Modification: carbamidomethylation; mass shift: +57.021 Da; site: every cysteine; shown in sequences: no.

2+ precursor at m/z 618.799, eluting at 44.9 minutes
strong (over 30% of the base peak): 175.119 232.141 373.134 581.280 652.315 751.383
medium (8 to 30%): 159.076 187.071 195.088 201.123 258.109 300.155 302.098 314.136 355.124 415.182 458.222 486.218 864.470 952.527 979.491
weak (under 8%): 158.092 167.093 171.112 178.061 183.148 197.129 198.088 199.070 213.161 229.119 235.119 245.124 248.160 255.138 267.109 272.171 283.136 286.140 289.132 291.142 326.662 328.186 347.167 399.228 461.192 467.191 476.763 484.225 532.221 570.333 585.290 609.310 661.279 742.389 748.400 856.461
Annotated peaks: y1-NH3+ 158.092; a2+ 159.076; int. VA 171.112; y1+ 175.119; b2+ 187.071; int. DL-CO 201.123; int. LV 213.161; int. DL 229.119; y2+ 232.141; int. PH 235.119; b3+ 258.109; int. ADL 300.155; int. DAD 302.098; y6++ 326.662; int. DLV 328.186; y3+ 347.167; b4-H2O+ 355.124; b4+ 373.134; int. DADL 415.182; a5+ 458.222; y4+ 484.225; b5+ 486.218; y5+ 581.280; b6+ 585.290; y6+ 652.315; y7+ 751.383; y8+ 864.470; y9+ 979.491
Assignment: ADADLVAPHDGR
Confidence in the match: near certain
Alternative assignments: none
Modified residues: none | Elemental formula: C51H81N17O19 | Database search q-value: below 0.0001 | Organism: Ruegeria pomeroyi

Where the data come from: Organisms in this study: Alteromonas macleodii and Ruegeria pomeroyi DSS-3. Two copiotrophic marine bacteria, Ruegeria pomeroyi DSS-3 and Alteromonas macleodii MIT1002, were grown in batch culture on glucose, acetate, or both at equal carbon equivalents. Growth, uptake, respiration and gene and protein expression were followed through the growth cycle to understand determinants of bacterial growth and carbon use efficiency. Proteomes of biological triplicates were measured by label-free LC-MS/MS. Recorded for this sample: strain: DSS-3; material: cells; medium: acetate. For digestion, trypsin was used. The instrument was Orbitrap Fusion.